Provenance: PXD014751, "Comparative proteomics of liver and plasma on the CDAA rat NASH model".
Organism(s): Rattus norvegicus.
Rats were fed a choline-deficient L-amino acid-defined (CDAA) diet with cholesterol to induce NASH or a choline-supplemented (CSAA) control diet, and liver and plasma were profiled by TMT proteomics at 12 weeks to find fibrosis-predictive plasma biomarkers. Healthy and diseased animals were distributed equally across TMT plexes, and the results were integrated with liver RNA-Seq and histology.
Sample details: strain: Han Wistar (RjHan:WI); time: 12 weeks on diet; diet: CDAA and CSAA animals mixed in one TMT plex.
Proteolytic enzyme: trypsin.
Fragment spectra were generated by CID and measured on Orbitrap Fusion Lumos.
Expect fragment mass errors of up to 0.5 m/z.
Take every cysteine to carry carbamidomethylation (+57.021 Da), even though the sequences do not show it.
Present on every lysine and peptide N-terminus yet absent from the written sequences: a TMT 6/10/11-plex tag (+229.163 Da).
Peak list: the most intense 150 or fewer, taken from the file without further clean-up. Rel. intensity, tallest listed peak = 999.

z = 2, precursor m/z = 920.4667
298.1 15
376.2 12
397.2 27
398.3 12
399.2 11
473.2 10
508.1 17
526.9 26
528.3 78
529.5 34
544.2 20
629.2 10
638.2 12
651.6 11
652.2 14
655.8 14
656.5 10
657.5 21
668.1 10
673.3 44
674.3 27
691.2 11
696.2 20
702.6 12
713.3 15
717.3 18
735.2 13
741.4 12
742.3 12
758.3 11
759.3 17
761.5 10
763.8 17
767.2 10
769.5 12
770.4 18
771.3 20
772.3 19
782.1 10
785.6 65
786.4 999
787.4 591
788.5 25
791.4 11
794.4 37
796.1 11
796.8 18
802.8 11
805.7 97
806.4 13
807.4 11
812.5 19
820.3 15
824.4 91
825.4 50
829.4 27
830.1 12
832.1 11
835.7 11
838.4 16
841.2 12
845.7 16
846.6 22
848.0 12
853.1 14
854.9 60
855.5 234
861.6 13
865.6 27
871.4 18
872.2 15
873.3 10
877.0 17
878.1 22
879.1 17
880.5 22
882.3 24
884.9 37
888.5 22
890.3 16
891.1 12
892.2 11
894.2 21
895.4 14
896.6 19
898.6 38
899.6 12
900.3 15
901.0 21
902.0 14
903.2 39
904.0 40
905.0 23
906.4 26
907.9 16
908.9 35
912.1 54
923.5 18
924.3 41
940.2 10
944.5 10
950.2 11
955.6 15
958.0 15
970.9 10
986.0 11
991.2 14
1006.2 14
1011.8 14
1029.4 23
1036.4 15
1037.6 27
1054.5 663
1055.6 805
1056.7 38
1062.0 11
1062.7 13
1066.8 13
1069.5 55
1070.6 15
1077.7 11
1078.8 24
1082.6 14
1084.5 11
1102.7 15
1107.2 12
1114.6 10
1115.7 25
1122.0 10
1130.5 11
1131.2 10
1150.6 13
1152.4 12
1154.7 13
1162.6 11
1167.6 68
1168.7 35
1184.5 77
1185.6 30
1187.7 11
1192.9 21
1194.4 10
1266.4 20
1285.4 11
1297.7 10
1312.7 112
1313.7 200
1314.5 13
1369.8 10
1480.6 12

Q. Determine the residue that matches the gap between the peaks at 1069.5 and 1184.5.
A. gap=115.0; residue=aspartate (D); residue mass=115.0

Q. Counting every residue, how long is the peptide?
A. Peptide length = 14 residues.

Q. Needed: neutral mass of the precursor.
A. Result 1838.919 Da; calc: (m/z − 1.00728) × 2.

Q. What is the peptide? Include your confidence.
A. ENAEIPWDQPAEVL, probability 0.99

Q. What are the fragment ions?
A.
ion	m/z
y5+	528.3
y9+	1054.5
b4+	673.3
b5+	786.4
b7+	1069.5
b8+	1184.5
b9+	1312.7
y9-NH3+	1037.6
a6+	855.5
b5+ 13C	787.4
b7+ 13C	1070.6
b8+ 13C	1185.6

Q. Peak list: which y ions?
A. y5 and y9.

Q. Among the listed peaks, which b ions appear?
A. b4, b5, b7, b8 and b9.